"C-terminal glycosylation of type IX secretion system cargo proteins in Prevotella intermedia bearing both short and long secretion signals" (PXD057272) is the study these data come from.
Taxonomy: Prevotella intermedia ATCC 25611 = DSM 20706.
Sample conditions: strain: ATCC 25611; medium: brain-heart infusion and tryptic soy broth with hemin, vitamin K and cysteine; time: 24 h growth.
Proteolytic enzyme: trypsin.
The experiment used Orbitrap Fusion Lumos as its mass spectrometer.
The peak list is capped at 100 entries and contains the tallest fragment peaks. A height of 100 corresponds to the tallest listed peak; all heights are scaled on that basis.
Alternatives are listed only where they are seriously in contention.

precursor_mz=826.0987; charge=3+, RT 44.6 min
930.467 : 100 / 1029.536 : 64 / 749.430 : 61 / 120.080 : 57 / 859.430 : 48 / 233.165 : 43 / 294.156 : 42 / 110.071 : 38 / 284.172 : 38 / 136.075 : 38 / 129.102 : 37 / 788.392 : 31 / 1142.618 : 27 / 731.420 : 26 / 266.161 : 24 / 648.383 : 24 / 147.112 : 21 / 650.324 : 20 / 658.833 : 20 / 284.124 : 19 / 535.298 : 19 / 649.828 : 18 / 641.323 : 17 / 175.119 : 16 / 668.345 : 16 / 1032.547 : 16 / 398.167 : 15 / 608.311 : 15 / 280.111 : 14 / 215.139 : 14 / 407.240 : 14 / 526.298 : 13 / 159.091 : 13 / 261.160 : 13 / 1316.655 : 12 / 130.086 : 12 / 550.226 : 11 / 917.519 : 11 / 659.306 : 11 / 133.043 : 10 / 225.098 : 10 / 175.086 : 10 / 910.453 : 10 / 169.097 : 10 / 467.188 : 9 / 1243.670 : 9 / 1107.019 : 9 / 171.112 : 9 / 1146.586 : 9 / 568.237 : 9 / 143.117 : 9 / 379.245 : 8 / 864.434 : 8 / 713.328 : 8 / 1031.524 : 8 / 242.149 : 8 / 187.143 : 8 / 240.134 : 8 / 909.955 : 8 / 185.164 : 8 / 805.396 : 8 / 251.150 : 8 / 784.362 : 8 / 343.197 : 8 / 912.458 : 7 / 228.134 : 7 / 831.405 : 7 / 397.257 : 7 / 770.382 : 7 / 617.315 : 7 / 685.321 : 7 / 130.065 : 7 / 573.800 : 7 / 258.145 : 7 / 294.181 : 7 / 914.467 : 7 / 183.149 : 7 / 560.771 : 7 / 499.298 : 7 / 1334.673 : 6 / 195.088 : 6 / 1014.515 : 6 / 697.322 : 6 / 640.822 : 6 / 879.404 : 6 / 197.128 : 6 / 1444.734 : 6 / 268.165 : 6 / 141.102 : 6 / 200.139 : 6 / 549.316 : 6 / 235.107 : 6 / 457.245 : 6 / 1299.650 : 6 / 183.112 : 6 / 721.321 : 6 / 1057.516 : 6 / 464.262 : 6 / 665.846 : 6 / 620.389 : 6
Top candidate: VGHIGALTPADNSTLVAAFDELHK 99%
Mods: none; Precursor mass error: -0.6 ppm; Share of listed intensity explained: 68%; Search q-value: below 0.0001; Measured neutral mass: 2475.274 Da; Stretches of unproven order: V1-H3, P9-A10
Annotated peaks:
110.071	imm. H
120.080	imm. F
129.102	a2
130.086	y1-NH3
141.102	internal PA-CO
143.117	internal IG-CO
147.112	y1
169.097	internal PA
171.112	internal IG
187.143	internal LT-CO
195.088	internal GH
197.128	internal LT-H2O
215.139	internal LT
242.149	internal IGA
251.150	internal HI
266.161	a3
284.124	internal PAD
284.172	y2
294.156	b3
343.197	internal GALT
379.245	y3-H2O
397.257	y3
398.167	internal PADN
407.240	b4
464.262	b5
526.298	y4
535.298	b6
573.800	b12²⁺
608.311	b13-H2O²⁺
617.315	b13²⁺
620.389	a7
641.323	y5
648.383	b7
658.833	b14-H2O²⁺
731.420	b8-H2O
749.430	b8
770.382	y6-H2O
788.392	y6
859.430	y7
864.434	y16²⁺
912.458	y8-H2O
917.519	b10
930.467	y8
1029.536	y9
1031.524	b21-H2O²⁺
1032.547	b11
1142.618	y10
1146.586	b12
1243.670	y11
1316.655	b14-H2O
1334.673	b14
1444.734	y13